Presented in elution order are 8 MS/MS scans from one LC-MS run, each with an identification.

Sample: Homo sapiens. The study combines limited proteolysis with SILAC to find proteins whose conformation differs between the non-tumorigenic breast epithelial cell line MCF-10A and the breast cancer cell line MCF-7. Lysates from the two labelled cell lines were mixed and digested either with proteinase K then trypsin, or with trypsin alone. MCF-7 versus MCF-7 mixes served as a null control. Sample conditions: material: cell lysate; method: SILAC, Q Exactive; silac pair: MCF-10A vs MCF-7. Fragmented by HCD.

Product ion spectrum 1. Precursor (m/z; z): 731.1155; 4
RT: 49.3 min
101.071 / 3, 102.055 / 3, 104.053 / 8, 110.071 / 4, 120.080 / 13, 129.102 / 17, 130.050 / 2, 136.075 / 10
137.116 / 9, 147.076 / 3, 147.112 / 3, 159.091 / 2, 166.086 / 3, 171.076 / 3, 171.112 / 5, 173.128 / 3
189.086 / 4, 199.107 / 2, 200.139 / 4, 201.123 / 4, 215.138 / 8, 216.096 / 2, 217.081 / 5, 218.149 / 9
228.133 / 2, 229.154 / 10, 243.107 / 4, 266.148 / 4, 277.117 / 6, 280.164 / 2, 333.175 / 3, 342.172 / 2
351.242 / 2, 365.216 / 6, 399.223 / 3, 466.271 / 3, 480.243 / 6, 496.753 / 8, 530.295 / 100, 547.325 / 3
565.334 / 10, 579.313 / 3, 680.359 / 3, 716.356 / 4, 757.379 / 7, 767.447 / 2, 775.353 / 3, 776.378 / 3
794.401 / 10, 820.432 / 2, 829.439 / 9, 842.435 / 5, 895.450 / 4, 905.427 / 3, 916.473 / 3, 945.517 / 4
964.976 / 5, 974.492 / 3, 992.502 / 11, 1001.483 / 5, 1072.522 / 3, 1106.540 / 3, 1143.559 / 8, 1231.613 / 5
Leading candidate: TDTERLIGDAAKNQVAMNPTNTVFDAK at M+1 [0.90]
Chemical formula: C123H202N36O44S | Matched intensity: 43% | From protein: Heat shock cognate 71 kDa protein (HSPA8, P11142)
Peak labels:
101.071 / 3 <immonium Q>, 102.055 / 3 <immonium E>, 104.053 / 8 <immonium M>, 110.071 / 4 <n/a>, 120.080 / 13 <immonium F>, 129.102 / 17 <y1-H2O>, 130.050 / 2 <n/a>, 136.075 / 10 <n/a>
137.116 / 9 <n/a>, 147.076 / 3 <n/a>, 147.112 / 3 <y1>, 159.091 / 2 <n/a>, 166.086 / 3 <n/a>, 171.076 / 3 <n/a>, 171.112 / 5 <n/a>, 173.128 / 3 <n/a>
189.086 / 4 <a2>, 199.107 / 2 <n/a>, 200.139 / 4 <y2-H2O>, 201.123 / 4 <y2-NH3>, 215.138 / 8 <n/a>, 216.096 / 2 <n/a>, 217.081 / 5 <b2>, 218.149 / 9 <y2>
228.133 / 2 <n/a>, 229.154 / 10 <n/a>, 243.107 / 4 <n/a>, 266.148 / 4 <n/a>, 277.117 / 6 <n/a>, 280.164 / 2 <n/a>, 333.175 / 3 <y3>, 342.172 / 2 <n/a>
351.242 / 2 <n/a>, 365.216 / 6 <n/a>, 399.223 / 3 <int(LIGD)>, 466.271 / 3 <n/a>, 480.243 / 6 <y4>, 496.753 / 8 <y9 2+>, 530.295 / 100 <n/a>, 547.325 / 3 <n/a>
565.334 / 10 <n/a>, 579.313 / 3 <y5>, 680.359 / 3 <y6>, 716.356 / 4 <b6>, 757.379 / 7 <b14 2+>, 767.447 / 2 <n/a>, 775.353 / 3 <n/a>, 776.378 / 3 <n/a>
794.401 / 10 <y7>, 820.432 / 2 <n/a>, 829.439 / 9 <b7>, 842.435 / 5 <b16 2+>, 895.450 / 4 <y8>, 905.427 / 3 <n/a>, 916.473 / 3 <n/a>, 945.517 / 4 <n/a>
964.976 / 5 <b18 2+>, 974.492 / 3 <y9-H2O>, 992.502 / 11 <y9>, 1001.483 / 5 <b9>, 1072.522 / 3 <b10>, 1106.540 / 3 <y10>, 1143.559 / 8 <b11>, 1231.613 / 5 <n/a>

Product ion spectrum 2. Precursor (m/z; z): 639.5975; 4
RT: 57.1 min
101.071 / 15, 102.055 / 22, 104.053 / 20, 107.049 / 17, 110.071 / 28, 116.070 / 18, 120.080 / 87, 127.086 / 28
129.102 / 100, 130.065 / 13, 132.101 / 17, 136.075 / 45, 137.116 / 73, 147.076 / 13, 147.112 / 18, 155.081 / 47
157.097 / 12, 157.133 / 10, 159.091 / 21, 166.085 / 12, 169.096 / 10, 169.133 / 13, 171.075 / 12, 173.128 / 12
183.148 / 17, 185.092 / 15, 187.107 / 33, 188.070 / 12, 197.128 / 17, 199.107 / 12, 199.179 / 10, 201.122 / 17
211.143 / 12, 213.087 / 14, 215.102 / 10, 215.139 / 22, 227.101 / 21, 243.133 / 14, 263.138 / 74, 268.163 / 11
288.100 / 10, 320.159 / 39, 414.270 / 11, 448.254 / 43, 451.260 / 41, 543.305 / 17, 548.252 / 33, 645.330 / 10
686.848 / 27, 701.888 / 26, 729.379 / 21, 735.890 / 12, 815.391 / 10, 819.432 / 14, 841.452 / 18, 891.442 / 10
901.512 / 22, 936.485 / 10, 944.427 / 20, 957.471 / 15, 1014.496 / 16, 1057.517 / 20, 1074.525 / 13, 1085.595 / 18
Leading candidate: VDDSRLEELKATLPSPDKLPGFK [0.90]
Chemical formula: C114H187N29O37 | Matched intensity: 35% | From protein: Ubiquitin-like modifier-activating enzyme 1 (UBA1, P22314)
Peak labels:
101.071 / 15 <n/a>, 102.055 / 22 <immonium E>, 104.053 / 20 <n/a>, 107.049 / 17 <n/a>, 110.071 / 28 <n/a>, 116.070 / 18 <n/a>, 120.080 / 87 <immonium F>, 127.086 / 28 <n/a>
129.102 / 100 <y1-H2O>, 130.065 / 13 <n/a>, 132.101 / 17 <n/a>, 136.075 / 45 <n/a>, 137.116 / 73 <n/a>, 147.076 / 13 <n/a>, 147.112 / 18 <y1>, 155.081 / 47 <n/a>
157.097 / 12 <n/a>, 157.133 / 10 <n/a>, 159.091 / 21 <n/a>, 166.085 / 12 <n/a>, 169.096 / 10 <n/a>, 169.133 / 13 <n/a>, 171.075 / 12 <n/a>, 173.128 / 12 <n/a>
183.148 / 17 <n/a>, 185.092 / 15 <n/a>, 187.107 / 33 <a2>, 188.070 / 12 <n/a>, 197.128 / 17 <n/a>, 199.107 / 12 <n/a>, 199.179 / 10 <n/a>, 201.122 / 17 <n/a>
211.143 / 12 <n/a>, 213.087 / 14 <n/a>, 215.102 / 10 <b2>, 215.139 / 22 <n/a>, 227.101 / 21 <n/a>, 243.133 / 14 <n/a>, 263.138 / 74 <n/a>, 268.163 / 11 <int(LPG)>
288.100 / 10 <n/a>, 320.159 / 39 <n/a>, 414.270 / 11 <int(LKAT)>, 448.254 / 43 <y4>, 451.260 / 41 <y8 2+>, 543.305 / 17 <y10 2+>, 548.252 / 33 <n/a>, 645.330 / 10 <n/a>
686.848 / 27 <n/a>, 701.888 / 26 <n/a>, 729.379 / 21 <n/a>, 735.890 / 12 <b13 2+>, 815.391 / 10 <b7>, 819.432 / 14 <y22 3+>, 841.452 / 18 <n/a>, 891.442 / 10 <n/a>
901.512 / 22 <y8>, 936.485 / 10 <n/a>, 944.427 / 20 <b8>, 957.471 / 15 <n/a>, 1014.496 / 16 <n/a>, 1057.517 / 20 <b9>, 1074.525 / 13 <n/a>, 1085.595 / 18 <y10>

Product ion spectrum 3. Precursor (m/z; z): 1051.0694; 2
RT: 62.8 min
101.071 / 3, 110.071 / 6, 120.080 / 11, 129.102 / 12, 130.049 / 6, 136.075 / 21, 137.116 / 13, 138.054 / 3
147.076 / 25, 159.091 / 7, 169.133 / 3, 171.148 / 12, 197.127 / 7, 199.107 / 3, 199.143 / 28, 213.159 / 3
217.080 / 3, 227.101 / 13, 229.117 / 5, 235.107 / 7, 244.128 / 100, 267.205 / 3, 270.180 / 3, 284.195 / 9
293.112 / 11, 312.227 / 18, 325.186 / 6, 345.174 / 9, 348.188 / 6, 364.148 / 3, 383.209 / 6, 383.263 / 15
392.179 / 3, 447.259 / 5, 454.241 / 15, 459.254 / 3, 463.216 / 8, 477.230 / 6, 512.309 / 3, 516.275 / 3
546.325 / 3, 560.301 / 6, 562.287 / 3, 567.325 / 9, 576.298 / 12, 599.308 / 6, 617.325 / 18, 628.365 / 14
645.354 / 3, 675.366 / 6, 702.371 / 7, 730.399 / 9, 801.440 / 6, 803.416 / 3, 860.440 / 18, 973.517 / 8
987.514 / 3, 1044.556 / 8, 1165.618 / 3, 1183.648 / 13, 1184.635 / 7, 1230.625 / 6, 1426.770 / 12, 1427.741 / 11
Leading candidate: VVLAYEPVWAIGTGKTATPQ [0.99]
Chemical formula: C98H153N23O28 | Matched intensity: 67% | From protein: Triosephosphate isomerase (TPI1, P60174)
Peak labels:
101.071 / 3 <immonium Q>, 110.071 / 6 <n/a>, 120.080 / 11 <n/a>, 129.102 / 12 <n/a>, 130.049 / 6 <y1-NH3>, 136.075 / 21 <immonium Y>, 137.116 / 13 <n/a>, 138.054 / 3 <n/a>
147.076 / 25 <y1>, 159.091 / 7 <immonium W>, 169.133 / 3 <int(PV-CO)>, 171.148 / 12 <a2>, 197.127 / 7 <int(PV)>, 199.107 / 3 <int(TP)>, 199.143 / 28 <b2>, 213.159 / 3 <int(VL)>
217.080 / 3 <n/a>, 227.101 / 13 <y2-NH3>, 229.117 / 5 <n/a>, 235.107 / 7 <int(AY)>, 244.128 / 100 <y2>, 267.205 / 3 <n/a>, 270.180 / 3 <n/a>, 284.195 / 9 <int(VLA)>
293.112 / 11 <int(YE)>, 312.227 / 18 <b3>, 325.186 / 6 <n/a>, 345.174 / 9 <y3>, 348.188 / 6 <int(LAY)>, 364.148 / 3 <int(AYE)>, 383.209 / 6 <n/a>, 383.263 / 15 <b4>
392.179 / 3 <n/a>, 447.259 / 5 <int(VLAY)>, 454.241 / 15 <int(PVWA)>, 459.254 / 3 <n/a>, 463.216 / 8 <n/a>, 477.230 / 6 <int(LAYE)>, 512.309 / 3 <n/a>, 516.275 / 3 <n/a>
546.325 / 3 <b5>, 560.301 / 6 <n/a>, 562.287 / 3 <n/a>, 567.325 / 9 <int(PVWAI)>, 576.298 / 12 <n/a>, 599.308 / 6 <n/a>, 617.325 / 18 <n/a>, 628.365 / 14 <n/a>
645.354 / 3 <y6>, 675.366 / 6 <b6>, 702.371 / 7 <y7>, 730.399 / 9 <n/a>, 801.440 / 6 <n/a>, 803.416 / 3 <y8>, 860.440 / 18 <y9>, 973.517 / 8 <y10>
987.514 / 3 <n/a>, 1044.556 / 8 <y11>, 1165.618 / 3 <n/a>, 1183.648 / 13 <n/a>, 1184.635 / 7 <n/a>, 1230.625 / 6 <y12>, 1426.770 / 12 <y14>, 1427.741 / 11 <n/a>

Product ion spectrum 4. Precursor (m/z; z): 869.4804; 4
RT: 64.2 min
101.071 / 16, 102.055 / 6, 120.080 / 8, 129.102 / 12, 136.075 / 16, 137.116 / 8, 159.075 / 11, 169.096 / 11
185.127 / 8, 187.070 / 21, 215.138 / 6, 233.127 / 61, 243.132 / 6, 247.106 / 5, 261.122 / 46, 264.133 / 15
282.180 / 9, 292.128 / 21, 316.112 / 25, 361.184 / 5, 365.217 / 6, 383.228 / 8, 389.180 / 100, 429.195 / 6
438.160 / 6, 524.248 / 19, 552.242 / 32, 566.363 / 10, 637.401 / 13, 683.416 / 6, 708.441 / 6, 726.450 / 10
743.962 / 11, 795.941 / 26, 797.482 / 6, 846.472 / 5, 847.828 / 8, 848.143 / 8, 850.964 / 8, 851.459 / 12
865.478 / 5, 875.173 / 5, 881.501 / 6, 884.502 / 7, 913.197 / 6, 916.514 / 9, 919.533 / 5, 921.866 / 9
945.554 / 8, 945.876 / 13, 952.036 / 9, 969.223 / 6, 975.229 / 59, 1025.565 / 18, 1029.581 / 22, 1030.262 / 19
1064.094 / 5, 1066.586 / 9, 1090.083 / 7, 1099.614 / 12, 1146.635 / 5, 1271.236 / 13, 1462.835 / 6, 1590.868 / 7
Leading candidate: PYQYPALTPEQKKELSDIAHRIVAPGKGILAA [0.90]
Chemical formula: C159H256N42O45 | Matched intensity: 59% | From protein: Fructose-bisphosphate aldolase A (ALDOA, P04075)
Peak labels:
101.071 / 16 <immonium Q>, 102.055 / 6 <immonium E>, 120.080 / 8 <n/a>, 129.102 / 12 <n/a>, 136.075 / 16 <immonium Y>, 137.116 / 8 <n/a>, 159.075 / 11 <n/a>, 169.096 / 11 <int(PA)>
185.127 / 8 <int(AL)>, 187.070 / 21 <n/a>, 215.138 / 6 <int(LT)>, 233.127 / 61 <a2>, 243.132 / 6 <int(EL)>, 247.106 / 5 <n/a>, 261.122 / 46 <b2>, 264.133 / 15 <int(YQ-CO)>
282.180 / 9 <int(PAL)>, 292.128 / 21 <int(YQ)>, 316.112 / 25 <n/a>, 361.184 / 5 <a3>, 365.217 / 6 <n/a>, 383.228 / 8 <int(PALT)>, 389.180 / 100 <b3>, 429.195 / 6 <n/a>
438.160 / 6 <n/a>, 524.248 / 19 <a4>, 552.242 / 32 <b4>, 566.363 / 10 <int(PGKGIL)>, 637.401 / 13 <n/a>, 683.416 / 6 <n/a>, 708.441 / 6 <n/a>, 726.450 / 10 <y8>
743.962 / 11 <y15 2+>, 795.941 / 26 <n/a>, 797.482 / 6 <y9>, 846.472 / 5 <n/a>, 847.828 / 8 <y24 3+>, 848.143 / 8 <n/a>, 850.964 / 8 <n/a>, 851.459 / 12 <n/a>
865.478 / 5 <n/a>, 875.173 / 5 <n/a>, 881.501 / 6 <y25 3+>, 884.502 / 7 <n/a>, 913.197 / 6 <n/a>, 916.514 / 9 <n/a>, 919.533 / 5 <n/a>, 921.866 / 9 <n/a>
945.554 / 8 <n/a>, 945.876 / 13 <n/a>, 952.036 / 9 <n/a>, 969.223 / 6 <n/a>, 975.229 / 59 <y28 3+>, 1025.565 / 18 <n/a>, 1029.581 / 22 <y29 3+>, 1030.262 / 19 <n/a>
1064.094 / 5 <n/a>, 1066.586 / 9 <n/a>, 1090.083 / 7 <n/a>, 1099.614 / 12 <n/a>, 1146.635 / 5 <n/a>, 1271.236 / 13 <y24 2+>, 1462.835 / 6 <n/a>, 1590.868 / 7 <n/a>

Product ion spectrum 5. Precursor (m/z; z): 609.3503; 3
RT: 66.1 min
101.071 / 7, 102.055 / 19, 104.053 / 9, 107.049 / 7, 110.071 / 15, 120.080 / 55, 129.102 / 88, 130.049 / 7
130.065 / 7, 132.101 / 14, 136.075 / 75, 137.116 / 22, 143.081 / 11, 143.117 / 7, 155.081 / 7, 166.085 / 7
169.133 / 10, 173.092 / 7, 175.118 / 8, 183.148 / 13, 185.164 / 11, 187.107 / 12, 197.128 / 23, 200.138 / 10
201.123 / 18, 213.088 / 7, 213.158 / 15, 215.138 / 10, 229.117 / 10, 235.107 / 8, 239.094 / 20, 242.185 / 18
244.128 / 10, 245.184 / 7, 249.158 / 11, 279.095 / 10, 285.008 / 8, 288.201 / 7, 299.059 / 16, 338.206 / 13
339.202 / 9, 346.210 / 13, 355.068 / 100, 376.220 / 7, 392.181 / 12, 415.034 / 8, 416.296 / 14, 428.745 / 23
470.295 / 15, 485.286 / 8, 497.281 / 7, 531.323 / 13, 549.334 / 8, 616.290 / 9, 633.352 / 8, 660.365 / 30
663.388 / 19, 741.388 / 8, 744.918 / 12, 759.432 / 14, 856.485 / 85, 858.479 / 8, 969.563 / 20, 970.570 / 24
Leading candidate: (pyro)-QLLYDLKLPVEDKIR [0.99]
Chemical formula: C85H140N20O24 | Matched intensity: 42% | From protein: C-1-tetrahydrofolate synthase, cytoplasmic (MTHFD1, P11586)
Peak labels:
101.071 / 7 <immonium Q>, 102.055 / 19 <immonium E>, 104.053 / 9 <n/a>, 107.049 / 7 <n/a>, 110.071 / 15 <n/a>, 120.080 / 55 <n/a>, 129.102 / 88 <n/a>, 130.049 / 7 <n/a>
130.065 / 7 <n/a>, 132.101 / 14 <n/a>, 136.075 / 75 <immonium Y>, 137.116 / 22 <n/a>, 143.081 / 11 <n/a>, 143.117 / 7 <n/a>, 155.081 / 7 <n/a>, 166.085 / 7 <n/a>
169.133 / 10 <n/a>, 173.092 / 7 <n/a>, 175.118 / 8 <y1>, 183.148 / 13 <n/a>, 185.164 / 11 <n/a>, 187.107 / 12 <n/a>, 197.128 / 23 <a2>, 200.138 / 10 <y3-NH3 2+>
201.123 / 18 <n/a>, 213.088 / 7 <n/a>, 213.158 / 15 <n/a>, 215.138 / 10 <n/a>, 229.117 / 10 <n/a>, 235.107 / 8 <n/a>, 239.094 / 20 <n/a>, 242.185 / 18 <n/a>
244.128 / 10 <n/a>, 245.184 / 7 <n/a>, 249.158 / 11 <n/a>, 279.095 / 10 <n/a>, 285.008 / 8 <n/a>, 288.201 / 7 <y2>, 299.059 / 16 <n/a>, 338.206 / 13 <b3>
339.202 / 9 <n/a>, 346.210 / 13 <n/a>, 355.068 / 100 <n/a>, 376.220 / 7 <n/a>, 392.181 / 12 <int(LYD)>, 415.034 / 8 <n/a>, 416.296 / 14 <y3>, 428.745 / 23 <y7 2+>
470.295 / 15 <int(DLKL)>, 485.286 / 8 <y8 2+>, 497.281 / 7 <n/a>, 531.323 / 13 <y4>, 549.334 / 8 <y9 2+>, 616.290 / 9 <b5>, 633.352 / 8 <n/a>, 660.365 / 30 <y5>
663.388 / 19 <y11 2+>, 741.388 / 8 <n/a>, 744.918 / 12 <y12 2+>, 759.432 / 14 <y6>, 856.485 / 85 <y7>, 858.479 / 8 <n/a>, 969.563 / 20 <y8>, 970.570 / 24 <y8 iso1>

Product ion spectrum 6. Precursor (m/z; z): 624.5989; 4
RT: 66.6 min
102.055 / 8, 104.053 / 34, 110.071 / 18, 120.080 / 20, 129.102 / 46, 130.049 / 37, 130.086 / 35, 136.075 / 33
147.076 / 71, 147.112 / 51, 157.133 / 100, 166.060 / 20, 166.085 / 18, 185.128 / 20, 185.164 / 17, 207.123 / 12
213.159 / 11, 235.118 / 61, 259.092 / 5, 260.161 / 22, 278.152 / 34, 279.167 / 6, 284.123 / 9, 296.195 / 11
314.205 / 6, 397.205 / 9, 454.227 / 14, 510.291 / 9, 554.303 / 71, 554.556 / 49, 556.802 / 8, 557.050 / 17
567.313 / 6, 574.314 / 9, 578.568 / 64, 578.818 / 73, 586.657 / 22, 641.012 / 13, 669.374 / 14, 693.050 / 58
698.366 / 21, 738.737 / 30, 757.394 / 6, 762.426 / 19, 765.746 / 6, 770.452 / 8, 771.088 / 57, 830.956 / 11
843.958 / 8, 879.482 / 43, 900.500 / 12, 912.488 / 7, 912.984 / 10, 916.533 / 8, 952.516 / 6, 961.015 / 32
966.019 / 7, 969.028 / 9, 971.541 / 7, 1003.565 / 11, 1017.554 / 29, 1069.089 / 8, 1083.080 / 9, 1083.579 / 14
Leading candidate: ALPHAILRLDLAGRDLTDYLMK [0.90]
Chemical formula: C112H187N31O31S | Matched intensity: 50%
Peak labels:
102.055 / 8 <n/a>, 104.053 / 34 <immonium M>, 110.071 / 18 <immonium H>, 120.080 / 20 <n/a>, 129.102 / 46 <y1-H2O>, 130.049 / 37 <n/a>, 130.086 / 35 <y1-NH3>, 136.075 / 33 <immonium Y>
147.076 / 71 <n/a>, 147.112 / 51 <y1>, 157.133 / 100 <a2>, 166.060 / 20 <n/a>, 166.085 / 18 <n/a>, 185.128 / 20 <b2>, 185.164 / 17 <n/a>, 207.123 / 12 <n/a>
213.159 / 11 <n/a>, 235.118 / 61 <n/a>, 259.092 / 5 <n/a>, 260.161 / 22 <n/a>, 278.152 / 34 <y2>, 279.167 / 6 <n/a>, 284.123 / 9 <n/a>, 296.195 / 11 <n/a>
314.205 / 6 <n/a>, 397.205 / 9 <n/a>, 454.227 / 14 <n/a>, 510.291 / 9 <n/a>, 554.303 / 71 <y4>, 554.556 / 49 <n/a>, 556.802 / 8 <n/a>, 557.050 / 17 <n/a>
567.313 / 6 <n/a>, 574.314 / 9 <n/a>, 578.568 / 64 <y20 4+>, 578.818 / 73 <y20 4+ iso1>, 586.657 / 22 <n/a>, 641.012 / 13 <n/a>, 669.374 / 14 <y17 3+>, 693.050 / 58 <y18 3+>
698.366 / 21 <y12 2+>, 738.737 / 30 <y19 3+>, 757.394 / 6 <n/a>, 762.426 / 19 <n/a>, 765.746 / 6 <n/a>, 770.452 / 8 <n/a>, 771.088 / 57 <y20 3+>, 830.956 / 11 <n/a>
843.958 / 8 <n/a>, 879.482 / 43 <n/a>, 900.500 / 12 <n/a>, 912.488 / 7 <n/a>, 912.984 / 10 <n/a>, 916.533 / 8 <n/a>, 952.516 / 6 <n/a>, 961.015 / 32 <n/a>
966.019 / 7 <n/a>, 969.028 / 9 <n/a>, 971.541 / 7 <b18 2+>, 1003.565 / 11 <n/a>, 1017.554 / 29 <n/a>, 1069.089 / 8 <n/a>, 1083.080 / 9 <n/a>, 1083.579 / 14 <n/a>

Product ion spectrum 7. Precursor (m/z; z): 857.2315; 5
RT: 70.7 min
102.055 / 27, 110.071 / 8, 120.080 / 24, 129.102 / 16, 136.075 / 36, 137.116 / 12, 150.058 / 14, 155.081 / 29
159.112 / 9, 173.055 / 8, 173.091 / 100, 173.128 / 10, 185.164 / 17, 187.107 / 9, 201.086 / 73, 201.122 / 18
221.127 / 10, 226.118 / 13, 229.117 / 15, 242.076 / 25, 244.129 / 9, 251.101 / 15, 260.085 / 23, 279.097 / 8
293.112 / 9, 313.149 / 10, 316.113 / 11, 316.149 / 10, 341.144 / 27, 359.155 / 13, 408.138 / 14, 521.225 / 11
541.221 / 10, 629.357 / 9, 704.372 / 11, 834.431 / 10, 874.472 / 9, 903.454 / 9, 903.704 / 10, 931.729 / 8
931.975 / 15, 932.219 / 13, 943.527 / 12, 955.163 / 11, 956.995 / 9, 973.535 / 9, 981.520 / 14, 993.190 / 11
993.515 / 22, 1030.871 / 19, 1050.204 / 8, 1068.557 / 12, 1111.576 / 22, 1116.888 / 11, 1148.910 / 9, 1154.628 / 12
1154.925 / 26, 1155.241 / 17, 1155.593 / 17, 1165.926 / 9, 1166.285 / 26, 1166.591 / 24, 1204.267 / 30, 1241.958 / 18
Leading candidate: AEDGSVIDYELIDQDARDLYDAGVKRKGTDVPKWISIM [0.90]
Chemical formula: C188H297N49O63S | Matched intensity: 50% | From protein: Annexin A2 (ANXA2, P07355)
Peak labels:
102.055 / 27 <immonium E>, 110.071 / 8 <n/a>, 120.080 / 24 <n/a>, 129.102 / 16 <n/a>, 136.075 / 36 <immonium Y>, 137.116 / 12 <n/a>, 150.058 / 14 <y1>, 155.081 / 29 <n/a>
159.112 / 9 <n/a>, 173.055 / 8 <n/a>, 173.091 / 100 <a2>, 173.128 / 10 <n/a>, 185.164 / 17 <n/a>, 187.107 / 9 <n/a>, 201.086 / 73 <b2>, 201.122 / 18 <n/a>
221.127 / 10 <n/a>, 226.118 / 13 <int(GSV-H2O)>, 229.117 / 15 <n/a>, 242.076 / 25 <int(DGS-H2O)>, 244.129 / 9 <int(GSV)>, 251.101 / 15 <n/a>, 260.085 / 23 <int(DGS)>, 279.097 / 8 <n/a>
293.112 / 9 <n/a>, 313.149 / 10 <n/a>, 316.113 / 11 <b3>, 316.149 / 10 <int(TDV)>, 341.144 / 27 <n/a>, 359.155 / 13 <int(DGSV)>, 408.138 / 14 <int(DYE)>, 521.225 / 11 <n/a>
541.221 / 10 <b6-H2O>, 629.357 / 9 <y17 3+>, 704.372 / 11 <n/a>, 834.431 / 10 <n/a>, 874.472 / 9 <y7>, 903.454 / 9 <n/a>, 903.704 / 10 <n/a>, 931.729 / 8 <n/a>
931.975 / 15 <n/a>, 932.219 / 13 <n/a>, 943.527 / 12 <y17 2+>, 955.163 / 11 <n/a>, 956.995 / 9 <n/a>, 973.535 / 9 <y8>, 981.520 / 14 <n/a>, 993.190 / 11 <y26 3+>
993.515 / 22 <n/a>, 1030.871 / 19 <y27 3+>, 1050.204 / 8 <n/a>, 1068.557 / 12 <y28 3+>, 1111.576 / 22 <y29 3+>, 1116.888 / 11 <n/a>, 1148.910 / 9 <n/a>, 1154.628 / 12 <n/a>
1154.925 / 26 <n/a>, 1155.241 / 17 <n/a>, 1155.593 / 17 <n/a>, 1165.926 / 9 <y30 3+>, 1166.285 / 26 <n/a>, 1166.591 / 24 <n/a>, 1204.267 / 30 <y31 3+>, 1241.958 / 18 <y32 3+>

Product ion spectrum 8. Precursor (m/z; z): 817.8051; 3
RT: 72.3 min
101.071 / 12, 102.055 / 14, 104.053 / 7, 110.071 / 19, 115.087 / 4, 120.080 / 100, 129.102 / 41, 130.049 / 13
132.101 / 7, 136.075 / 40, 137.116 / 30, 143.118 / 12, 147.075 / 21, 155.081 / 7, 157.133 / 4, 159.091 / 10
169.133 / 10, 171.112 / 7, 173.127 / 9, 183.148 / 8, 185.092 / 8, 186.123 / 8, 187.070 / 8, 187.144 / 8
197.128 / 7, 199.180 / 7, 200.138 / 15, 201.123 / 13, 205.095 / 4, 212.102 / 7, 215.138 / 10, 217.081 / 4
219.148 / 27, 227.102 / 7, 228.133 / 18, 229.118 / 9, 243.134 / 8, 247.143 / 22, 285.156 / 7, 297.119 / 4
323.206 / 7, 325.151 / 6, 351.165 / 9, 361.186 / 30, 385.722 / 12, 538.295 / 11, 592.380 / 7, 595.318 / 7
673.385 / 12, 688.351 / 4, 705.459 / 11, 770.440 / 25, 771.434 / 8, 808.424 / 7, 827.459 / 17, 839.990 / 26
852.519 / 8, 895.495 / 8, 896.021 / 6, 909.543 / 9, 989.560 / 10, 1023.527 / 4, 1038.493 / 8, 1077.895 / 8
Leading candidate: FVNLGIEPPKGVLLFGPPGTGKTL [0.90]
Chemical formula: C117H187N27O30 | Matched intensity: 43% | From protein: 26S proteasome regulatory subunit 7 (PSMC2, P35998)
Peak labels:
101.071 / 12 <n/a>, 102.055 / 14 <immonium E>, 104.053 / 7 <n/a>, 110.071 / 19 <n/a>, 115.087 / 4 <n/a>, 120.080 / 100 <immonium F>, 129.102 / 41 <n/a>, 130.049 / 13 <n/a>
132.101 / 7 <y1>, 136.075 / 40 <n/a>, 137.116 / 30 <n/a>, 143.118 / 12 <n/a>, 147.075 / 21 <n/a>, 155.081 / 7 <n/a>, 157.133 / 4 <n/a>, 159.091 / 10 <n/a>
169.133 / 10 <n/a>, 171.112 / 7 <n/a>, 173.127 / 9 <n/a>, 183.148 / 8 <n/a>, 185.092 / 8 <n/a>, 186.123 / 8 <n/a>, 187.070 / 8 <n/a>, 187.144 / 8 <n/a>
197.128 / 7 <n/a>, 199.180 / 7 <n/a>, 200.138 / 15 <n/a>, 201.123 / 13 <y4-NH3 2+>, 205.095 / 4 <n/a>, 212.102 / 7 <n/a>, 215.138 / 10 <y2-H2O>, 217.081 / 4 <n/a>
219.148 / 27 <a2>, 227.102 / 7 <n/a>, 228.133 / 18 <n/a>, 229.118 / 9 <n/a>, 243.134 / 8 <n/a>, 247.143 / 22 <b2>, 285.156 / 7 <int(NLG)>, 297.119 / 4 <n/a>
323.206 / 7 <int(PPK)>, 325.151 / 6 <n/a>, 351.165 / 9 <n/a>, 361.186 / 30 <b3>, 385.722 / 12 <y8 2+>, 538.295 / 11 <int(PPGTGK)>, 592.380 / 7 <int(PPKGVL)>, 595.318 / 7 <n/a>
673.385 / 12 <y7>, 688.351 / 4 <n/a>, 705.459 / 11 <n/a>, 770.440 / 25 <y8>, 771.434 / 8 <n/a>, 808.424 / 7 <n/a>, 827.459 / 17 <y9>, 839.990 / 26 <y17 2+>
852.519 / 8 <n/a>, 895.495 / 8 <n/a>, 896.021 / 6 <n/a>, 909.543 / 9 <n/a>, 989.560 / 10 <y20 2+>, 1023.527 / 4 <n/a>, 1038.493 / 8 <n/a>, 1077.895 / 8 <n/a>